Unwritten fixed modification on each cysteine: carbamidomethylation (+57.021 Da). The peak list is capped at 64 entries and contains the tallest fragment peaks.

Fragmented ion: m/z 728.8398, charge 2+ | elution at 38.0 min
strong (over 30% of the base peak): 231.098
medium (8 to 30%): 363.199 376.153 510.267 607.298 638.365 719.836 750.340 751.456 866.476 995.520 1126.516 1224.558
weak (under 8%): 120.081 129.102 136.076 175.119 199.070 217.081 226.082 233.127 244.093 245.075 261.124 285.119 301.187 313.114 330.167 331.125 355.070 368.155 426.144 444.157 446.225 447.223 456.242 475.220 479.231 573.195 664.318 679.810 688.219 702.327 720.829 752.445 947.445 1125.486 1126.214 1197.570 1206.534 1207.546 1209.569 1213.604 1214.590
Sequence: ENSMEDIKFSTR
Confidence: 99%
PTMs: none; Elemental formula: C60H97N17O23S; Theoretical neutral mass: 1455.6664 Da; Backbone bonds with an ion: 10 of 11; Species: Homo sapiens
Assignments: imm F = 120.08 | y1+ = 175.12 | int ED-CO = 217.08 | b2-H2O+ = 226.08 | b2+ = 244.09 | int ED = 245.08 | b3-H2O+ = 313.11 | b3+ = 331.13 | y3+ = 363.20 | b4-H2O+ = 444.16 | y4+ = 510.27 | b5-H2O+ = 573.20 | y10++ = 607.30 | y5+ = 638.37 | y11++ = 664.32 | b6-H2O+ = 688.22 | parent-H2O++ = 719.84 | y6+ = 751.46 | y7+ = 866.48 | y8+ = 995.52 | y10+ = 1213.60

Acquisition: Sample species: Homo sapiens. Ions fragmented via HCD.